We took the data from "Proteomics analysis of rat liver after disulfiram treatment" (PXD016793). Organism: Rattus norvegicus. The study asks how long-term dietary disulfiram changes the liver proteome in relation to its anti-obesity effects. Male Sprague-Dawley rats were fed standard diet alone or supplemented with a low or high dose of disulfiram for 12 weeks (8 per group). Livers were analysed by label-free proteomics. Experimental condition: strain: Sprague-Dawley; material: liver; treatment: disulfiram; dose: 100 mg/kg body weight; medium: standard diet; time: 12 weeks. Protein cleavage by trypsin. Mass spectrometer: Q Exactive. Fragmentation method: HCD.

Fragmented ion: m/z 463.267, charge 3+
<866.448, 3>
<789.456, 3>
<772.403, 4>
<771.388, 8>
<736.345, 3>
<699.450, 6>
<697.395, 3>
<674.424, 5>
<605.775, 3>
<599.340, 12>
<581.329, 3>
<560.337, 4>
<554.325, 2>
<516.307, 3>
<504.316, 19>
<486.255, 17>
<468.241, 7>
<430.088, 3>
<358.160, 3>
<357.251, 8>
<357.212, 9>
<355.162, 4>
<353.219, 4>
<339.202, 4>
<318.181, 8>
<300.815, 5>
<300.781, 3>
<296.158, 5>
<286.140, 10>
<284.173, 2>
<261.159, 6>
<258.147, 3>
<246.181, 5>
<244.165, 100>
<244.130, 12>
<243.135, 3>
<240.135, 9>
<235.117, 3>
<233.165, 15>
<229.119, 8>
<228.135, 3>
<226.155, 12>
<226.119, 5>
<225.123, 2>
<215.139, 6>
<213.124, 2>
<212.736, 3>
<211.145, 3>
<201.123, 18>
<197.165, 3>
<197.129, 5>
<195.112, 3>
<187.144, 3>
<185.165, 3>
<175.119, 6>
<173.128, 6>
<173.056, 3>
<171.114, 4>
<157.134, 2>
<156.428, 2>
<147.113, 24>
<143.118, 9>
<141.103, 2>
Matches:
1. KDIELDGLFIPK, 0.99
Formula: C65H106N14O19 | Theoretical neutral mass: 1386.7759 Da | Share of listed intensity explained: 75% | Cleavages seen: 10 of 11 | Protein match: Cytochrome P450 3A2 (Cyp3a2, P05183) | Protein positions: 380-391 | Species: Rattus norvegicus
Fragment annotation:
ion	m/z
int(GL-CO)	143.118
y1	147.113
int(GL)	171.114
int(DG)	173.056
int(DI-CO)	201.123
int(IP)	211.145
int(IE-CO)	215.139
int(IE-H2O)	225.123
b2-H2O	226.119
y2-H2O	226.155
int(DI)	229.119
int(LF-CO)	233.165
b4-NH3++	235.117
int(IE)	243.135
b2	244.130
y2	244.165
int(LF)	261.159
int(LDG)	286.140
int(GLF)	318.181
b3-H2O	339.202
b3	357.212
y3	357.251
int(DIE)	358.160
b4-H2O	468.241
b4	486.255
y4	504.316
b5-H2O	581.329
b5	599.340
y6	674.424
b7	771.388
y7	789.456